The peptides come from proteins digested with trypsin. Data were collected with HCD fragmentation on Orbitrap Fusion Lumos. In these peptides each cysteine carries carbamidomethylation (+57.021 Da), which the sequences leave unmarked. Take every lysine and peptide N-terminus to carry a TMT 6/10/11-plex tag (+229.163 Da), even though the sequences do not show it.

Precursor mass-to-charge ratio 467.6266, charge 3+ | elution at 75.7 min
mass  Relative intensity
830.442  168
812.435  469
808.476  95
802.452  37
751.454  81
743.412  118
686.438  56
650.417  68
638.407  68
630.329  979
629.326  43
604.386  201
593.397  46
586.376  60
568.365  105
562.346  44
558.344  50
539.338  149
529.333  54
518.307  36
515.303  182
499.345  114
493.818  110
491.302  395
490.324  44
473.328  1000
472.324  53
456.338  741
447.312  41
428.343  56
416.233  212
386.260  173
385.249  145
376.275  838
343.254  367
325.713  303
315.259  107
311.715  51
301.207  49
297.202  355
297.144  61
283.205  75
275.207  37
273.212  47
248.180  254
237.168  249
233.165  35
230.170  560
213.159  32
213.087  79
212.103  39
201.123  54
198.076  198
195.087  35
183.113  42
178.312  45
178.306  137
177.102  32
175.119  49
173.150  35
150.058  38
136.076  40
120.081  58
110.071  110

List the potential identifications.
IIHGFIDK
ID confidence: very strong

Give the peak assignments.
376.275 [y1] | 491.302 [y2] | 604.386 [y3] | 751.454 [y4] | 808.476 [y5] | 343.254 [b1] | 456.338 [b2] | 593.397 [b3] | 297.202 [b3^2] | 650.417 [b4] | 325.713 [b4^2] | 586.376 [y3-H2O] | 315.259 [a1] | 428.343 [a2] | 110.071 [immonium H] | 120.081 [immonium F] | 230.170 [intact tag]

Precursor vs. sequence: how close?
Taking 467.6270 as the calculated m/z, the error equals -1.0 ppm.

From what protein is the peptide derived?
Pancreatic triacylglycerol lipase (Pnlip, Q6P8U6), residues 90 to 97 (other genes whose proteins hold it: 3).

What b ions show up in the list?
b1, b2, b3 and b4.